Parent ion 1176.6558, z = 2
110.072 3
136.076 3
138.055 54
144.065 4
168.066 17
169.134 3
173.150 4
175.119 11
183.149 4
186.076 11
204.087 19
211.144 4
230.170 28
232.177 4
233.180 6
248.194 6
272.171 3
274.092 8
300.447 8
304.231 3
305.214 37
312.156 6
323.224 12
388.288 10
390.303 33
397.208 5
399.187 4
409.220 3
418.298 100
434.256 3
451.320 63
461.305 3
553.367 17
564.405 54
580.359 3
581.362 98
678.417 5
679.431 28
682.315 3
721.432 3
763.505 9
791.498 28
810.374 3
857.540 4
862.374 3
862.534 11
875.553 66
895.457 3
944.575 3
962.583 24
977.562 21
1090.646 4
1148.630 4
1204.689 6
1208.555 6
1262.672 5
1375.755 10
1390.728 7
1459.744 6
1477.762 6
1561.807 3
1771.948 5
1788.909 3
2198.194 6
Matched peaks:
451.320,y1
564.405,y2
679.431,y3
875.553,y5
962.583,y6
1090.646,y7
1204.689,y8
1375.755,y10
1561.807,y12
1771.948,y14
418.298,b1
581.362,b2
678.417,b3
791.498,b4
862.534,b5
977.562,b6
1148.630,b8
1262.672,b9
1390.728,b10
1477.762,b11
1788.909,b14
857.540,y5-H2O
944.575,y6-H2O
1459.744,b11-H2O
390.303,a1
553.367,a2
763.505,a4
183.149,int(PI-CO)
211.144,int(PI)
312.156,int(PVD)
397.208,int(PIAN(+0.98))
399.187,int(SPVD)
136.076,Imm-Y
305.214,tag ion
Candidate: (+304.21)-LYPIAN(+0.98)GNNQSPVDIK(+304.21) (near certain, 99%)
Precursor mass error: -0.5 ppm
Share of listed intensity explained: 73%
Bond coverage: 13 of 15
Protein match: Carbonic anhydrase 1 (CA1, P00915)
Position in protein: 20-35
Organism: Homo sapiens
Neutral mass: 2351.297 Da
Order not shown by the fragments: G7-N8, P12-V13

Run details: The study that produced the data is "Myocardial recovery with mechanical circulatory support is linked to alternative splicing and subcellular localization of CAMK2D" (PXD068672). Source species: Homo sapiens. Recorded for this sample: material: left ventricular myocardium. Digested with trypsin. The mass spectrometer was Q Exactive HF-X. Multiply charged fragments may be listed at their singly charged m/z, since the data were charge-deconvoluted.